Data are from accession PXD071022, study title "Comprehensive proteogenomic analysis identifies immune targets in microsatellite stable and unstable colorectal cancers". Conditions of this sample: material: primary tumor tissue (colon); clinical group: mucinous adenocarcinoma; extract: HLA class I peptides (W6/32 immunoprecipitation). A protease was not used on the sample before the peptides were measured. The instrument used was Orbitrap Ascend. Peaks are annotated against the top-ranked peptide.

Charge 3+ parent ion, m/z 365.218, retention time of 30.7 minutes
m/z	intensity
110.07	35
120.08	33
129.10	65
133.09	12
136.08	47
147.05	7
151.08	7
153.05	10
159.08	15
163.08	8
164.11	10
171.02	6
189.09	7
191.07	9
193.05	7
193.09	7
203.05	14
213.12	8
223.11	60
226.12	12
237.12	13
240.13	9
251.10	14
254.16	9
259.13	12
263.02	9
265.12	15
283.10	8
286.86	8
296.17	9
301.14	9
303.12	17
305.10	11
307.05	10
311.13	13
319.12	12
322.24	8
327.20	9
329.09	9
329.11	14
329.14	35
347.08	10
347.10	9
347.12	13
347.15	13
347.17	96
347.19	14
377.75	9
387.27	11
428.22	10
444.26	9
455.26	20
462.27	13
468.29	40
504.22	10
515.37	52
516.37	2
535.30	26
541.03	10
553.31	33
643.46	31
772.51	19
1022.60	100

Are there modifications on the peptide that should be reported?
No.

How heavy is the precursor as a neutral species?
Taking the proton mass 1.00728 off the m/z and then multiplying by 3 gives 1092.632 Da.

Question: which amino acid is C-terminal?
Leucine or isoleucine (L/I).

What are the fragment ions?
136.08 = immonium Y; 159.08 = b2; 322.24 = y5++; 377.75 = y6-H2O++; 387.27 = y3; 468.29 = y7++; 515.37 = y4; 643.46 = y5; 772.51 = y6; 1022.60 = y8

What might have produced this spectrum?
1. ASYEKKVRL	0.99

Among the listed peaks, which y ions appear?
y3, y4, y5, y6, y7 and y8.

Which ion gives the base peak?
m/z 1022.60 is labelled y8, which refers to the last 8 residues (SYEKKVRL), charge 1+.